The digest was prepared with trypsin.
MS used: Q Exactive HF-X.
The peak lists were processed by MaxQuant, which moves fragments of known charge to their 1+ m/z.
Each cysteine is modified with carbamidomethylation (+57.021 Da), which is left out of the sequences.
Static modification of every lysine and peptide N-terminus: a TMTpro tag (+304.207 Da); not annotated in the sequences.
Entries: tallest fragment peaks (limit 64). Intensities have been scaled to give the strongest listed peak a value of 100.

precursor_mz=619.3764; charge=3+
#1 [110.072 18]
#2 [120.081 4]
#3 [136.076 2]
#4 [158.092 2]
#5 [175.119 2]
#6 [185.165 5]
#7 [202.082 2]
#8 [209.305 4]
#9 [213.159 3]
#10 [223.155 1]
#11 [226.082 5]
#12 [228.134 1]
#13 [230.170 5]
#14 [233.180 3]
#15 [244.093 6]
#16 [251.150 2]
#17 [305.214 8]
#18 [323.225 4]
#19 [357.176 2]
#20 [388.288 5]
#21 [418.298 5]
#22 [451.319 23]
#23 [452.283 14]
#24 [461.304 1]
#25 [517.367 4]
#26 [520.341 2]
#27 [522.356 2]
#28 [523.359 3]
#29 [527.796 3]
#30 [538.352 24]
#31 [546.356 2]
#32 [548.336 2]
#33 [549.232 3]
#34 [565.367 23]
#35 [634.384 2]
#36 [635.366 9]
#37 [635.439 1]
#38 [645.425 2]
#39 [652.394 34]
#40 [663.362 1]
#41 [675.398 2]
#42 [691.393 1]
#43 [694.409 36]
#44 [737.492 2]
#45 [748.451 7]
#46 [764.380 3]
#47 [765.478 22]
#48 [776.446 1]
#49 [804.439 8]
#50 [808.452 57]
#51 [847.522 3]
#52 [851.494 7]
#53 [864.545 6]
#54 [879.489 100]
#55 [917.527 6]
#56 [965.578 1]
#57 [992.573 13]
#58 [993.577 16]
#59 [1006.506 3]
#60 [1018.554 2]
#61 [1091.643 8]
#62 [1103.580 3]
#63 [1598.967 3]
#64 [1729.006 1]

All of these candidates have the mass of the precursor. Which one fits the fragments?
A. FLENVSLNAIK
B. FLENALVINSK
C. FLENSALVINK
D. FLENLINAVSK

Best fit: B
Matches (b and y ions) = 6 for A, 12 for B, 5 for C and 6 for D.

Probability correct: 99%
Marked peaks: 120.081: imm F, 185.165: int(LV-CO), 202.082: int(NS), 213.159: int(LV), 226.082: int(EN-H2O), 228.134: int(IN), 244.093: int(EN), 305.214: whole tag, 357.176: int(LEN), 451.319: y1, 452.283: b1, 520.341: y2-H2O, 538.352: y2, 565.367: b2, 634.384: y3-H2O, 635.366: y3-NH3, 652.394: y3, 694.409: b3, 748.451: y4-NH3, 765.478: y4, 808.452: b4, 847.522: y5-NH3, 851.494: a5, 864.545: y5, 879.489: b5, 992.573: b6, 1091.643: b7